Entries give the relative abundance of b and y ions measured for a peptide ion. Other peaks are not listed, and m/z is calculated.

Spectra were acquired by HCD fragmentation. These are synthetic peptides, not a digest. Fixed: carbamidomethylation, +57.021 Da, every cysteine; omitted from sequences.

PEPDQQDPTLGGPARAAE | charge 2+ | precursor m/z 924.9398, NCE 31
148.060 20 y1
227.103 290 b2
439.182 80 b4
446.236 40 y4
520.280 20 y11++
567.241 60 b5
614.326 90 y6
671.347 120 y7
695.299 50 b6
705.852 30 y14++
728.369 380 y8
780.376 40 b15++
810.326 200 b7
811.892 609 y16++
841.453 80 y9
851.413 30 b17++
942.500 40 y10
1039.553 999 y11
1154.580 200 y12
1282.639 120 y13
1410.697 50 y14
1525.724 20 y15
1622.777 90 y16

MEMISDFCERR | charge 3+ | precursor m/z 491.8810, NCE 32
166.114 30 y2++
175.119 140 y1
261.090 400 b2
310.650 10 y4++
331.220 110 y2
384.185 509 y5++
392.131 40 b3
441.698 50 y6++
485.214 340 y7++
541.756 380 y8++
607.276 999 y9++
671.798 529 y10++
767.362 20 y5
969.421 20 y7

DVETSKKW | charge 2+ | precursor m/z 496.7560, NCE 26
205.097 240 y1
215.103 579 b2
333.192 120 y2
344.145 170 b3
389.708 490 y6++
394.711 40 b7++
439.243 350 y7++
445.193 40 b4
461.287 40 y3
548.319 160 y4
649.367 589 y5
660.320 20 b6
778.409 999 y6
788.415 290 b7

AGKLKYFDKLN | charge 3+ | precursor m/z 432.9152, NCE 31
129.066 230 b2
133.061 999 y1
245.137 60 y4++
246.145 430 y2
249.674 80 b5++
257.161 280 b3
318.671 110 y5++
331.205 270 b6++
370.245 559 b4
374.240 260 y3
400.203 110 y6++
404.739 90 b7++
464.250 220 y7++
489.267 619 y4
498.340 190 b5
520.792 330 y8++
526.300 160 b9++
582.842 170 b10++
584.840 280 y9++
613.351 849 y10++
636.335 759 y5
799.398 480 y6
923.499 100 b8
927.493 150 y7
1040.578 60 y8

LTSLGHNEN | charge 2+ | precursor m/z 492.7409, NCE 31
133.061 759 y1
215.139 549 b2
376.146 80 y3
385.675 40 y7++
513.205 100 y4
570.227 420 y5
683.311 110 y6
770.343 999 y7
852.421 60 b8
871.390 360 y8

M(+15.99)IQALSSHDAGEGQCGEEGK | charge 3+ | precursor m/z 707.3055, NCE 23
261.127 278 b2
389.185 166 b3
460.222 111 b4
535.750 111 b10++
573.307 55 b5
628.782 111 b12++
679.272 111 y6
721.322 55 b14++
730.789 111 y14++
774.305 333 y15++
830.847 222 y16++
864.352 166 y8
866.366 555 y17++
930.395 999 y18++
986.937 111 y19++
1050.416 55 y10

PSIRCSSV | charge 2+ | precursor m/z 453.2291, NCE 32
118.086 90 y1
185.092 100 b2
205.118 70 y2
307.658 30 b5++
351.174 80 b6++
394.690 60 b7++
452.181 10 y4
454.277 40 b4
608.282 120 y5
614.308 20 b5
701.340 80 b6
721.366 250 y6
788.372 130 b7
808.398 999 y7

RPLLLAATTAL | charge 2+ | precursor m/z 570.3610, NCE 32
132.102 358 y1
203.139 547 y2
254.161 19 b2
297.210 57 b5++
304.187 75 y3
332.729 509 b6++
367.245 19 b3
368.247 547 b7++
405.234 19 y4
418.771 113 b8++
480.329 151 b4
593.413 415 b5
664.450 999 b6
735.488 942 b7
836.535 547 b8
937.583 641 b9
1008.620 434 b10

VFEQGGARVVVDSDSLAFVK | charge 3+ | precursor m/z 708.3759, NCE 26
147.113 58 y1
246.181 38 y2
247.144 288 b2
376.187 96 b3
423.217 38 b8++
472.751 96 b9++
504.245 38 b4
522.285 77 b10++
779.430 115 y7
781.930 115 y15++
810.441 500 y16++
845.426 19 b8
865.939 77 b17++
866.462 154 y8
874.471 423 y17++
938.992 999 y18++
944.495 96 b9
981.489 154 y9
1012.526 269 y19++
1043.563 58 b10
1080.557 154 y10
1179.626 38 y11

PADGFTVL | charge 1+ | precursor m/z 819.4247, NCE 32
169.097 219 b2
231.170 52 y2
284.124 999 b3
341.146 645 b4
488.214 520 b5
589.262 468 b6
688.330 208 b7